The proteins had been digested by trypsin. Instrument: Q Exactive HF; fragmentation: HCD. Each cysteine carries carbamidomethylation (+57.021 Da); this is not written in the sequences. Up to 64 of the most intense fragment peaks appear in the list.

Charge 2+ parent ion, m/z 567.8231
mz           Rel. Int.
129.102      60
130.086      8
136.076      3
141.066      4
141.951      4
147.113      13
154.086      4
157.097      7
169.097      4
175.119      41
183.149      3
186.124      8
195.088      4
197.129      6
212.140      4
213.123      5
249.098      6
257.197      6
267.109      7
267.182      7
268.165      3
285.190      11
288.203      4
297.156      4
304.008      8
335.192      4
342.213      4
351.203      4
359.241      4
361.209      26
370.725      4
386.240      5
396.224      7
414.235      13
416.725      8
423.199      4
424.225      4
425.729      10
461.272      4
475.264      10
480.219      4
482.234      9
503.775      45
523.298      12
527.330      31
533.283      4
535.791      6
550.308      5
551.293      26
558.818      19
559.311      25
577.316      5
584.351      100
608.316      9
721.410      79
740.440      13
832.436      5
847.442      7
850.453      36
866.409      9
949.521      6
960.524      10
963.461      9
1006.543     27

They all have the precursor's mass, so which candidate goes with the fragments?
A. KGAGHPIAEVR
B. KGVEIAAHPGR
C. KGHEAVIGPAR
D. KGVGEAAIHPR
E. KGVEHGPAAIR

Option: E; peptide: KGVEHGPAAIR.

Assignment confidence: 99%
Peak assignments: internal-GV-CO = 129.102, internal-GV = 157.097, b2-NH3 = 169.097, y1 = 175.119, b2 = 186.124, internal-HG = 195.088, internal-EH-H2O = 249.098, a3 = 257.197, internal-EH = 267.109, b3-H2O = 267.182, b3-NH3 = 268.165, b3 = 285.190, y2 = 288.203, internal-GPAA = 297.156, y3-NH3 = 342.213, y3 = 359.241, y7 2+ = 361.209, a4 = 386.240, b4-H2O = 396.224, b4 = 414.235, y8-H2O 2+ = 416.725, internal-GVEH = 423.199, b9 2+ = 424.225, y8 2+ = 425.729, y9 2+ = 475.264, y10 2+ = 503.775, a5 = 523.298, y5 = 527.330, b5-H2O = 533.283, b5 = 551.293, p-H2O 2+ = 558.818, p-NH3 2+ = 559.311, y6 = 584.351, b6 = 608.316, y7 = 721.410, y8-H2O = 832.436, b9 = 847.442, y8 = 850.453, y9 = 949.521, b10 = 960.524, y10 = 1006.543
Likely interfering peptide: KRPETKPSSDLETSK/3 at m/z 568.31, with y1 = 147.113, y3 = 335.192, y5 = 577.316, b6 = 740.440, y8 = 866.409, y9 = 963.461